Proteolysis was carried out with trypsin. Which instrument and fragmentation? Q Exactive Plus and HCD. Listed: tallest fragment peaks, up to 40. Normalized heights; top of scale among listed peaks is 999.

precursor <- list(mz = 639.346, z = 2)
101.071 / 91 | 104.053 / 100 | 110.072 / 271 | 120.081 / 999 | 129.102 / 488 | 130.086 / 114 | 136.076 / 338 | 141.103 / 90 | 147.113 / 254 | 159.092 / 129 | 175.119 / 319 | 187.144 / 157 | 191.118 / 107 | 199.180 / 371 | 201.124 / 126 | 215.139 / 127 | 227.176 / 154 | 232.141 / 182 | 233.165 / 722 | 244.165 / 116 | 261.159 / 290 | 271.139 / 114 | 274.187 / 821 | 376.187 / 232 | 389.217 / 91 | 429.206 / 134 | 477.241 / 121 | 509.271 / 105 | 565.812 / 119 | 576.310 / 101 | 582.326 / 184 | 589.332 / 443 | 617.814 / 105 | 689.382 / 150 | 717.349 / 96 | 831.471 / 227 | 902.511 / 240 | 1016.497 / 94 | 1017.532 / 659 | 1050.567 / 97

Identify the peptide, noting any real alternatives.
1) FLDAK(gg)SIDVR (confidence 99%)

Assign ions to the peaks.
175.119 y1, 274.187 y2, 389.217 y3, 589.332 y5, 831.471 y6, 902.511 y7, 1017.532 y8, 509.271 y8^2+, 565.812 y9^2+, 261.159 b2, 376.187 b3, 233.165 a2, 201.124 int SI, 120.081 Imm-F

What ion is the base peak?
The peak at m/z 120.081 is assigned to Imm-F, which represents the immonium ion of phenylalanine.

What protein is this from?
ARM repeat superfamily protein (At1g61350, A0A654EK10), residues 453 to 462 (shared; other genes: 3).

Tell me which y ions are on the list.
y1, y2, y3, y5, y6, y7, y8 and y9.

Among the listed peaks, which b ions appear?
b2 and b3.